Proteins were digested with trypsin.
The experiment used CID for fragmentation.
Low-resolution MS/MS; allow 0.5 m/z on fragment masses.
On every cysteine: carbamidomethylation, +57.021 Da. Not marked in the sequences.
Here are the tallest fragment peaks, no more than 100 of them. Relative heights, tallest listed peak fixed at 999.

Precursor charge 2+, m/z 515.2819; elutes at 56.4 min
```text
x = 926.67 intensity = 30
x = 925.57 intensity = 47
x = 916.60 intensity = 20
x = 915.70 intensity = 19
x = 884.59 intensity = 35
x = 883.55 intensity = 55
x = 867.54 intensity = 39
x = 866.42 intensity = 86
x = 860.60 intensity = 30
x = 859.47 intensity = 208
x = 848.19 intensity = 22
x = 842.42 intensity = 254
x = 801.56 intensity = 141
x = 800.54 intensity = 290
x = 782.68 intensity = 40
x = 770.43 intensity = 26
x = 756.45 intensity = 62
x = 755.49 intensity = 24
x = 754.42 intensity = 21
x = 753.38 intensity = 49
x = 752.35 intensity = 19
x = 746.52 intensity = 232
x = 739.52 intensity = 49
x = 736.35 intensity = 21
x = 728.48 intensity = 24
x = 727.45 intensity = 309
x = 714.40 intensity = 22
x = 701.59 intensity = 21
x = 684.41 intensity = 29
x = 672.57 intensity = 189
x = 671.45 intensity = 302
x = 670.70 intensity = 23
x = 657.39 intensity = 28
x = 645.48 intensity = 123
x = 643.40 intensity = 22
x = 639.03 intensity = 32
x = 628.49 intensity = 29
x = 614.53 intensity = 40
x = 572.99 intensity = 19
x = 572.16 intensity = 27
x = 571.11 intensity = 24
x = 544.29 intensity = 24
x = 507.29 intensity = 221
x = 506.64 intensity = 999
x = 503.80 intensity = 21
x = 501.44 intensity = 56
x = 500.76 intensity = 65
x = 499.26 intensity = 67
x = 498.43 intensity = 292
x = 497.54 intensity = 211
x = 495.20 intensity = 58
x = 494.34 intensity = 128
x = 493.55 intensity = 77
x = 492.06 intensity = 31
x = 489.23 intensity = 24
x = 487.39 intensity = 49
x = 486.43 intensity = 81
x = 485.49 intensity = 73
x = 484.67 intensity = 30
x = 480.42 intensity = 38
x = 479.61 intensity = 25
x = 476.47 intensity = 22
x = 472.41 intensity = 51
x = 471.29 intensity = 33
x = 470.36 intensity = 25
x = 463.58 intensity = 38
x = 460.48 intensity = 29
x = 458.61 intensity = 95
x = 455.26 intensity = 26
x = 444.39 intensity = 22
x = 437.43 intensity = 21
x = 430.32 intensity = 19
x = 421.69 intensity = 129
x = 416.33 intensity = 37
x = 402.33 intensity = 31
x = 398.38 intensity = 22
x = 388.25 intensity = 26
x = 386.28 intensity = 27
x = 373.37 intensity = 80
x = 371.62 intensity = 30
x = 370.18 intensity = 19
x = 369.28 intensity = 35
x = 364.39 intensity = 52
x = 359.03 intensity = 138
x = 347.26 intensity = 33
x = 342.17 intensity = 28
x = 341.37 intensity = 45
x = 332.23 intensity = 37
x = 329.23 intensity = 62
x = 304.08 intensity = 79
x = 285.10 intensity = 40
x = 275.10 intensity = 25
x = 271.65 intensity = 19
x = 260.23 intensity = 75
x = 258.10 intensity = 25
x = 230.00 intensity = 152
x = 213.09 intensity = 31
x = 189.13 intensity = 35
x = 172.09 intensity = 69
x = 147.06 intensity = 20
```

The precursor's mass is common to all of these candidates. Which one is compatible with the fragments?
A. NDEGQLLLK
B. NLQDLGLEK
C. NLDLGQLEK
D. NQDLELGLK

Answer: A

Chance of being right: 99%
Peak labels: 147.06 -> y1+, 213.09 -> b2-NH3+, 230.00 -> b2+, 260.23 -> y2+, 359.03 -> b3+, 373.37 -> y3+, 458.61 -> y8++, 486.43 -> y4+, 506.64 -> p-H2O++, 544.29 -> b5+, 614.53 -> y5+, 657.39 -> b6+, 671.45 -> y6+, 752.35 -> b7-H2O+, 753.38 -> b7-NH3+, 754.42 -> b7-NH3+ M+1, 770.43 -> b7+, 800.54 -> y7+, 801.56 -> y7+ M+1, 866.42 -> b8-NH3+, 867.54 -> b8-NH3+ M+1, 883.55 -> b8+, 884.59 -> b8+ M+1